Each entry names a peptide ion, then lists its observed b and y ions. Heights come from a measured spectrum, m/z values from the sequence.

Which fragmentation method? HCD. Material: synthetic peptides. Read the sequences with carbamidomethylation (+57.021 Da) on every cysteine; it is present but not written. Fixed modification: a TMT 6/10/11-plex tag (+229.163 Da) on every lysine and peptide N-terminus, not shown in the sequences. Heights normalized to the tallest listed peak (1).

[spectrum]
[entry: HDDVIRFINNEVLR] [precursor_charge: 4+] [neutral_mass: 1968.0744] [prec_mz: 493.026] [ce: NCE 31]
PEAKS
  175.119 -> 0.27 (y1+)
  184.118 -> 0.15 (b1++)
  194.139 -> 0.02 (y3++)
  241.632 -> 0.15 (b2++)
  288.203 -> 0.63 (y2+)
  299.145 -> 0.62 (b3++)
  322.517 -> 0.07 (b6+++)
  348.679 -> 0.03 (b4++)
  367.229 -> 0.18 (b1+)
  371.540 -> 0.13 (b7+++)
  387.271 -> 0.64 (y3+)
  409.235 -> 0.05 (b8+++)
  447.249 -> 0.12 (b9+++)
  482.256 -> 0.09 (b2+)
  483.272 -> 0.23 (b6++)
  485.263 -> 0.03 (b10+++)
  516.314 -> 0.26 (y4+)
  534.958 -> 0.11 (y13+++)
  556.806 -> 0.29 (b7++)
  580.830 -> 0.10 (y9++)
  597.283 -> 0.40 (b3+)
  613.348 -> 0.45 (b8++)
  630.357 -> 0.17 (y5+)
  637.372 -> 0.43 (y10++)
  670.370 -> 1.00 (b9++)
  686.907 -> 0.21 (y11++)
  696.351 -> 0.12 (b4+)
  727.391 -> 0.80 (b10++)
  744.420 -> 0.22 (y12++)
  791.912 -> 0.23 (b11++)
  801.934 -> 0.08 (y13++)
  809.435 -> 0.03 (b5+)
  1004.552 -> 0.03 (y8+)

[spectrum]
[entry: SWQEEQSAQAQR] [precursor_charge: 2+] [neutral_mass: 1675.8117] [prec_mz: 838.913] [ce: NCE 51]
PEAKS
  175.119 -> 0.69 (y1+)
  303.178 -> 0.09 (y2+)
  317.202 -> 1.00 (b1+)
  374.215 -> 0.10 (y3+)
  502.273 -> 0.09 (y4+)
  503.282 -> 0.44 (b2+)
  573.310 -> 0.04 (y5+)
  631.340 -> 0.49 (b3+)
  660.342 -> 0.05 (y6+)
  760.383 -> 0.39 (b4+)
  788.401 -> 0.03 (y7+)
  889.425 -> 0.15 (b5+)
  917.444 -> 0.02 (y8+)
  1017.484 -> 0.04 (b6+)
  1046.486 -> 0.01 (y9+)
  1104.516 -> 0.01 (b7+)

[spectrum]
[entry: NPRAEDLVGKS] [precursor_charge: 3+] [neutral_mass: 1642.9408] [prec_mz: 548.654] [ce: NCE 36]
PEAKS
  299.187 -> 0.07 (b3++)
  344.213 -> 0.14 (b1+)
  399.227 -> 0.11 (b5++)
  456.740 -> 1.00 (b6++)
  463.308 -> 0.06 (y2+)
  513.282 -> 0.14 (b7++)
  520.329 -> 0.51 (y3+)
  562.817 -> 0.06 (b8++)
  591.327 -> 0.04 (b9++)
  619.398 -> 0.24 (y4+)
  650.875 -> 0.09 (y10++)
  732.482 -> 0.50 (y5+)
  797.447 -> 0.03 (b5+)
  847.509 -> 0.08 (y6+)
  912.474 -> 0.10 (b6+)
  1025.558 -> 0.04 (b7+)
  1047.588 -> 0.06 (y8+)
  1124.626 -> 0.05 (b8+)
  1181.648 -> 0.03 (b9+)

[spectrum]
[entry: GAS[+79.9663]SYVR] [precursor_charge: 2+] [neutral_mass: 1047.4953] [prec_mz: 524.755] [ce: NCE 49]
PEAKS
  175.119 -> 1.00 (y1+)
  274.187 -> 0.07 (y2+)
  287.192 -> 0.14 (b1+)
  358.229 -> 0.15 (b2+)
  437.251 -> 0.04 (y3+)
  524.283 -> 0.05 (y4+)

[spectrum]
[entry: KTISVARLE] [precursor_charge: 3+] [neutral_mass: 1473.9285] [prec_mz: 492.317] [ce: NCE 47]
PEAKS
  148.060 -> 0.20 (y1+)
  261.145 -> 0.20 (y2+)
  294.179 -> 0.02 (y5++)
  294.218 -> 0.18 (b1++)
  344.742 -> 0.35 (b2++)
  401.284 -> 0.48 (b3++)
  417.246 -> 0.06 (y3+)
  444.800 -> 1.00 (b4++)
  488.283 -> 0.08 (y4+)
  494.334 -> 0.22 (b5++)
  529.852 -> 0.15 (b6++)
  587.351 -> 0.05 (y5+)
  587.428 -> 0.04 (b1+)
  674.383 -> 0.17 (y6+)
  688.476 -> 0.03 (b2+)
  787.467 -> 0.07 (y7+)
  801.560 -> 0.02 (b3+)
  888.515 -> 0.08 (y8+)
  987.660 -> 0.02 (b5+)

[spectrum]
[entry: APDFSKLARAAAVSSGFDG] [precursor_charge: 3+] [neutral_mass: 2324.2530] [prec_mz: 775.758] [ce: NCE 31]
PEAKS
  191.066 -> 0.47 (y2+)
  301.207 -> 0.68 (b1+)
  338.135 -> 0.21 (y3+)
  482.188 -> 0.11 (y5+)
  513.287 -> 0.95 (b3+)
  552.826 -> 0.05 (b6++)
  569.220 -> 0.16 (y6+)
  609.368 -> 0.21 (b7++)
  644.887 -> 0.11 (b8++)
  722.937 -> 0.11 (b9++)
  758.456 -> 0.16 (b10++)
  793.975 -> 0.16 (b11++)
  829.493 -> 0.47 (b12++)
  879.027 -> 0.53 (b13++)
  906.994 -> 0.79 (y16++)
  922.543 -> 0.32 (b14++)
  966.059 -> 0.32 (b15++)
  994.570 -> 1.00 (b16++)
  1013.034 -> 0.47 (y18++)
  1068.104 -> 0.21 (b17++)

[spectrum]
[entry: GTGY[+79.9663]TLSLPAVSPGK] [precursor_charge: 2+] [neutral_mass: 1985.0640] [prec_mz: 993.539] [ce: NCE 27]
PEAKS
  287.192 -> 0.05 (b1+)
  376.276 -> 0.11 (y1+)
  388.239 -> 0.08 (b2+)
  433.297 -> 0.04 (y2+)
  445.261 -> 0.03 (b3+)
  530.350 -> 0.72 (y3+)
  617.382 -> 0.71 (y4+)
  688.290 -> 0.07 (b4+)
  716.450 -> 0.11 (y5+)
  787.488 -> 0.03 (y6+)
  789.338 -> 0.05 (b5+)
  884.540 -> 1.00 (y7+)
  902.422 -> 0.14 (b6+)
  989.454 -> 0.10 (b7+)
  997.624 -> 0.13 (y8+)
  1102.538 -> 0.46 (b8+)
  1197.740 -> 0.04 (y10+)
  1270.628 -> 0.06 (b10+)
  1298.788 -> 0.03 (y11+)
  1369.697 -> 0.26 (b11+)
  1456.729 -> 0.07 (b12+)
  1598.839 -> 0.03 (y13+)

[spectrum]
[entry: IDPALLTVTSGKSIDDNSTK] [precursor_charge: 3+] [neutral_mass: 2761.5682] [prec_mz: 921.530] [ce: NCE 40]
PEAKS
  343.254 -> 0.45 (b1+)
  376.276 -> 0.46 (y1+)
  397.216 -> 0.05 (y5++)
  458.281 -> 1.00 (b2+)
  477.323 -> 0.10 (y2+)
  555.334 -> 0.06 (b3+)
  564.355 -> 0.08 (y3+)
  626.371 -> 0.20 (b4+)
  678.398 -> 0.23 (y4+)
  733.417 -> 0.03 (y9++)
  739.455 -> 0.21 (b5+)
  761.927 -> 0.04 (y10++)
  793.425 -> 0.16 (y5+)
  805.443 -> 0.04 (y11++)
  828.011 -> 0.02 (b12++)
  852.539 -> 0.11 (b6+)
  855.967 -> 0.05 (y12++)
  871.527 -> 0.08 (b13++)
  905.502 -> 0.03 (y13++)
  908.452 -> 0.10 (y6+)
  953.587 -> 0.06 (b7+)
  956.025 -> 0.05 (y14++)
  985.582 -> 0.06 (b15++)
  1012.567 -> 0.07 (y15++)
  1021.536 -> 0.04 (y7+)
  1043.096 -> 0.04 (b16++)
  1052.655 -> 0.04 (b8+)
  1069.109 -> 0.03 (y16++)
  1108.568 -> 0.10 (y8+)
  1153.154 -> 0.09 (y18++)
  1210.668 -> 0.04 (y19++)
  1522.848 -> 0.03 (y10+)
  1609.880 -> 0.03 (y11+)
  1710.927 -> 0.05 (y12+)

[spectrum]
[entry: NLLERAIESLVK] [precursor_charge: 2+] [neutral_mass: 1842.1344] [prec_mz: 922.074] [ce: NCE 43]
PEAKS
  344.213 -> 0.49 (b1+)
  376.276 -> 1.00 (y1+)
  457.297 -> 0.54 (b2+)
  475.344 -> 0.30 (y2+)
  570.381 -> 0.35 (b3+)
  572.866 -> 0.20 (y8++)
  584.848 -> 0.10 (b8++)
  588.428 -> 0.12 (y3+)
  628.364 -> 0.15 (b9++)
  637.388 -> 0.03 (y9++)
  675.460 -> 0.27 (y4+)
  684.906 -> 0.08 (b10++)
  699.424 -> 0.32 (b4+)
  734.440 -> 0.05 (b11++)
  750.472 -> 0.05 (y11++)
  804.503 -> 0.19 (y5+)
  855.525 -> 0.18 (b5+)
  917.587 -> 0.09 (y6+)
  926.562 -> 0.05 (b6+)
  988.624 -> 0.17 (y7+)
  1039.646 -> 0.03 (b7+)
  1144.725 -> 0.06 (y8+)
  1168.689 -> 0.18 (b8+)
  1255.721 -> 0.05 (b9+)
  1368.805 -> 0.06 (b10+)
  1386.852 -> 0.03 (y10+)
  1467.873 -> 0.05 (b11+)